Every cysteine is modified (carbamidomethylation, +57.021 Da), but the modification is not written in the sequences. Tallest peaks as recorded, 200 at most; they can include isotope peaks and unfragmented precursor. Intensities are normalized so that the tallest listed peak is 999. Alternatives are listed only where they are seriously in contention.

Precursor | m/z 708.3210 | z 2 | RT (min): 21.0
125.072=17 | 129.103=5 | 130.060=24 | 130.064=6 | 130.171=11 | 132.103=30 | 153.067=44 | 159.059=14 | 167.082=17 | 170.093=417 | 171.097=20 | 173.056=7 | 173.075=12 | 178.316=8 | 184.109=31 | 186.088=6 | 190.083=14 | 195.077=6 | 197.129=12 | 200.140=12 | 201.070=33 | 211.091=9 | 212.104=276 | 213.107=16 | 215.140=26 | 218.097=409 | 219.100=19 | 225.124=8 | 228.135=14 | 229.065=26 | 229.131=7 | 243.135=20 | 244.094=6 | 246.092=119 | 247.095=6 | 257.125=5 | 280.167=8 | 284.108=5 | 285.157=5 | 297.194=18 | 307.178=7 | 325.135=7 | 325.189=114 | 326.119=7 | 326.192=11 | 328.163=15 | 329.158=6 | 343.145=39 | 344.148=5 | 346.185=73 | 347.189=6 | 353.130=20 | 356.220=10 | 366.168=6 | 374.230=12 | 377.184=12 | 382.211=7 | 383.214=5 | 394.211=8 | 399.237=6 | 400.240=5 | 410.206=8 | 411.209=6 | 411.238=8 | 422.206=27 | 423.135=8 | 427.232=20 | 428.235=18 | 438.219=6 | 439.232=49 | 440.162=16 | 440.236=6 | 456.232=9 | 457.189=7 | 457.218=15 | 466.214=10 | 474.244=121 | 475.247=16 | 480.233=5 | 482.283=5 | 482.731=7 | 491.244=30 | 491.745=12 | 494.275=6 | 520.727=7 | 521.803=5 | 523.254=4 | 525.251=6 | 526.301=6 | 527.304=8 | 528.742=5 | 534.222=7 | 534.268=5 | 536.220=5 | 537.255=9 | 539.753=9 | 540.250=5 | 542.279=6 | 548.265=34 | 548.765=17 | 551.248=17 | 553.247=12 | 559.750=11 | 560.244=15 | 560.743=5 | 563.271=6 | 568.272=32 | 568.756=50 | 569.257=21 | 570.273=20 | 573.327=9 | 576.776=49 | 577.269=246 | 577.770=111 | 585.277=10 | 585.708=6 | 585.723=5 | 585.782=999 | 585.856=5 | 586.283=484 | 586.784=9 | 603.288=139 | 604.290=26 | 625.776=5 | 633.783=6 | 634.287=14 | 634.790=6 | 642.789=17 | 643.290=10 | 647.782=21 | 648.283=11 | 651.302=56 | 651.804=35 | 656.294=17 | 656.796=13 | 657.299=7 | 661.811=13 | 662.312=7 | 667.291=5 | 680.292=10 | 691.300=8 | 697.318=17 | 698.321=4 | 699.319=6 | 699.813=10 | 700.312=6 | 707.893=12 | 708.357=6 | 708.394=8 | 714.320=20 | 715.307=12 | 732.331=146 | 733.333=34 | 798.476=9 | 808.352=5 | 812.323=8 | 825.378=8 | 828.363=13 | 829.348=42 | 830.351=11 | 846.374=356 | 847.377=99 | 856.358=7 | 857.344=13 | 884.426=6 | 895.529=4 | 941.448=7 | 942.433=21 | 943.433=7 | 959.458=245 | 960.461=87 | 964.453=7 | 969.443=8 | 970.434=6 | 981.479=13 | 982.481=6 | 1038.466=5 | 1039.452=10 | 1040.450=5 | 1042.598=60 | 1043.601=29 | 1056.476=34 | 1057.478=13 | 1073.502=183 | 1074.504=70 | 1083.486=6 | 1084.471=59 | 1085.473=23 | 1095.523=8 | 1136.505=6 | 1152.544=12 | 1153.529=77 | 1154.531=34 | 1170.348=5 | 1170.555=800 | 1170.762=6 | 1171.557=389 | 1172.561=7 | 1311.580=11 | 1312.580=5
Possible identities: {"NMPNLNEEQRNG": "near certain"}
Modified residues: none | Precursor error: +1.1 ppm | Bond coverage: 10 of 11 | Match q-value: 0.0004 | Residues whose order the peaks leave open: N11-G12
Marked peaks:
190.083	y2
346.185	y3
474.244	y4
603.288	y5
732.331	y6
846.374	y7
959.458	y8
480.233	y8^2
1073.502	y9
537.255	y9^2
1170.555	y10
585.782	y10^2
651.302	y11^2
246.092	b2
343.145	b3
457.189	b4
570.273	b5
173.056	y2-NH3
329.158	y3-NH3
456.232	y4-H2O
457.218	y4-NH3
585.277	y5-H2O
714.320	y6-H2O
715.307	y6-NH3
828.363	y7-H2O
829.348	y7-NH3
941.448	y8-H2O
942.433	y8-NH3
1056.476	y9-NH3
528.742	y9-NH3^2
1152.544	y10-H2O
1153.529	y10-NH3
576.776	y10-H2O^2
577.269	y10-NH3^2
642.789	y11-NH3^2
229.065	b2-NH3
325.135	b3-H2O
326.119	b3-NH3
440.162	b4-NH3
553.247	b5-NH3
667.291	b6-NH3
218.097	a2
542.279	a5
699.319	precursor-H2O^2
699.813	precursor-NH3^2
184.109	internal PN-CO
200.140	internal NL-CO
212.104	internal PN
228.135	internal NL
244.094	internal NE
325.189	internal PNL
439.232	internal PNLN
568.272	internal PNLNE
697.318	internal PNLNEE
213.107	internal PN iso1
219.100	a2 iso1
247.095	b2 iso1
326.192	internal PNL iso1
344.148	b3 iso1
347.189	y3 iso1
440.236	internal PNLN iso1
475.247	y4 iso1
577.770	y10-NH3^2 iso1
586.283	y10^2 iso1
586.784	y10^2 iso2
604.290	y5 iso1
643.290	y11-NH3^2 iso1
651.804	y11^2 iso1
698.321	internal PNLNEE iso1
700.312	precursor-NH3^2 iso1
733.333	y6 iso1
830.351	y7-NH3 iso1
847.377	y7 iso1
943.433	y8-NH3 iso1
960.461	y8 iso1
1057.478	y9-NH3 iso1
1074.504	y9 iso1
1154.531	y10-NH3 iso1
1171.557	y10 iso1
1172.561	y10 iso2

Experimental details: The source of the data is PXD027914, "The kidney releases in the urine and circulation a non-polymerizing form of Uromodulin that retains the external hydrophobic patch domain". The sample was sourced from Homo sapiens. The sample: method: Orbitrap Fusion Lumos, chymotrypsin digest, EThcD. Protein cleavage by chymotrypsin. Fragmentation used: HCD.